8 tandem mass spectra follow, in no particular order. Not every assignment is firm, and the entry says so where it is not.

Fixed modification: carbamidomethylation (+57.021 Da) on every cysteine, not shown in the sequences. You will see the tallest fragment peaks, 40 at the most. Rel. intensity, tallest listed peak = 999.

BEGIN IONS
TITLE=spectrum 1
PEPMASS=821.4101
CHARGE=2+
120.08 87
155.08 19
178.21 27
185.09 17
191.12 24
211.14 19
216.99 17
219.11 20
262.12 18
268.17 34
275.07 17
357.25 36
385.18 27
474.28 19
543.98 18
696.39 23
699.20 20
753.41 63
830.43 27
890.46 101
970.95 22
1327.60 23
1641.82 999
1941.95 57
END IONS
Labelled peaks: -
Top hit: unknown

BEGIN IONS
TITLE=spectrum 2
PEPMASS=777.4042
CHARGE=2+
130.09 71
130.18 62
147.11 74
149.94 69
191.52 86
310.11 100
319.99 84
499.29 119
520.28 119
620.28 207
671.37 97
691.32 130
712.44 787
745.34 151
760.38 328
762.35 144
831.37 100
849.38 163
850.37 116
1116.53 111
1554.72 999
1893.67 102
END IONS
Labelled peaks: -
Top hit: no reliable match

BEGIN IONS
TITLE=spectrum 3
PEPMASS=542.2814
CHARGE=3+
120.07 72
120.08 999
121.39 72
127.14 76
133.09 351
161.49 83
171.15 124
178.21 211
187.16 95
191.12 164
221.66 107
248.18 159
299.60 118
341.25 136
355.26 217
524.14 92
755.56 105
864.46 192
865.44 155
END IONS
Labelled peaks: -
Top hit: not identified

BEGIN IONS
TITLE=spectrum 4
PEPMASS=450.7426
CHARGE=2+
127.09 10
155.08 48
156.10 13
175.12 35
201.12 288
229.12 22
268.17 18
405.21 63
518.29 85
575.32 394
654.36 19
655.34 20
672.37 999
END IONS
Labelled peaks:
- 175.12: y1
- 405.21: y3
- 518.29: y4
- 575.32: y5
- 672.37: y6
- 229.12: b2
- 654.36: y6-H2O
- 655.34: y6-NH3
- 201.12: a2
- 127.09: internal PG-CO
- 155.08: internal PG
- 268.17: internal IPG
Top hit: DIPGLTER
Reliability: secure, 98%
Other contenders: -
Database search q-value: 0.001

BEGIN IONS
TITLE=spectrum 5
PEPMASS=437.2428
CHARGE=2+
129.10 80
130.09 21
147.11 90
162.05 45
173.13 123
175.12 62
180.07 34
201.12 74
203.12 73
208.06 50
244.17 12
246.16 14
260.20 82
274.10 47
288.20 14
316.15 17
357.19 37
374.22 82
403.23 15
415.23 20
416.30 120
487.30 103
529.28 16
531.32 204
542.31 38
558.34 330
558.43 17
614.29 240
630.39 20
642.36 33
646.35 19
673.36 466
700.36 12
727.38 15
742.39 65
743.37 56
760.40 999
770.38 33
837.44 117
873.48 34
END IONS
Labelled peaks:
- 175.12: y1
- 246.16: y2
- 374.22: y3
- 487.30: y4
- 558.34: y5
- 673.36: y6
- 760.40: y7
- 201.12: b2
- 316.15: b3
- 357.19: y3-NH3
- 742.39: y7-H2O
- 743.37: y7-NH3
- 173.13: a2
- 873.48: parent
- 274.10: internal SDA
Top hit: ISDALQAR
Reliability: secure, 99%
Other contenders: -
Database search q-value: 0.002

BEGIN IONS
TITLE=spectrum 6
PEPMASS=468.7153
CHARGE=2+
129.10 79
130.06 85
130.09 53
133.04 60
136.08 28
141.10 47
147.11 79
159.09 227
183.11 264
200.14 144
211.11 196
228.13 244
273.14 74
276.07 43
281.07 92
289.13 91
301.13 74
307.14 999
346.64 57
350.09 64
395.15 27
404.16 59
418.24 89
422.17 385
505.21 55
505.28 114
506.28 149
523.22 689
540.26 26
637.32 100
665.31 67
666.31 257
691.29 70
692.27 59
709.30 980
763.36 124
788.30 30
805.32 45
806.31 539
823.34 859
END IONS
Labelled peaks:
- 147.11: y1
- 307.14: y2
- 422.17: y3
- 523.22: y4
- 709.30: y5
- 823.34: y6
- 228.13: b2
- 129.10: y1-H2O
- 130.09: y1-NH3
- 289.13: y2-H2O
- 404.16: y3-H2O
- 505.21: y4-H2O
- 691.29: y5-H2O
- 692.27: y5-NH3
- 346.64: y5-NH3^2+
- 806.31: y6-NH3
- 211.11: b2-NH3
- 200.14: a2
- 273.14: internal NW-CO
- 276.07: internal DC
- 301.13: internal NW
- 133.04: imm. C(cam)
- 159.09: imm. W
Top hit: INWTDCK
Reliability: secure, 99%
Other contenders: -
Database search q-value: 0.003

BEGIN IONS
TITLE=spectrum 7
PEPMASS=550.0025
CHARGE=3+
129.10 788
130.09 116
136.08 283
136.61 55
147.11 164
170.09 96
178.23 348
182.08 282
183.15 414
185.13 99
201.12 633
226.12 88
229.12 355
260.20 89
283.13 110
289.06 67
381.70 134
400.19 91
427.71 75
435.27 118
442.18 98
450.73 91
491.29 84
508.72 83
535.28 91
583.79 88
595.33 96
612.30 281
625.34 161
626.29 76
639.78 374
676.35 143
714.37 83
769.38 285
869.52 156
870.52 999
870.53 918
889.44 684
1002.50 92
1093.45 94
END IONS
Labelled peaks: -
Top hit: no confident match

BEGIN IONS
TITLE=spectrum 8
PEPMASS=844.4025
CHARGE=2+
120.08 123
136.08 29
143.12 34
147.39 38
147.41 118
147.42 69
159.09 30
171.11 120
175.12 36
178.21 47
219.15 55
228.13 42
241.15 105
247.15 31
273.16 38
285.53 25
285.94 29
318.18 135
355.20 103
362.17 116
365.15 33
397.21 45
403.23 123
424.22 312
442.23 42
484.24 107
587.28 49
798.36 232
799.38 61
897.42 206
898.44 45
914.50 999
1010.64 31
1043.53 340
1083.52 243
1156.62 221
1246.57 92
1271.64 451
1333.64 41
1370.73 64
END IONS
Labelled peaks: -
Top hit: no confident match

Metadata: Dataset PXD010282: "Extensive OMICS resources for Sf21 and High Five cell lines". Species in the dataset: Spodoptera frugiperda and Trichoplusia ni. Digest: trypsin. These are deconvoluted peaks, so an ion of higher charge, the precursor included, can appear at its 1+ m/z.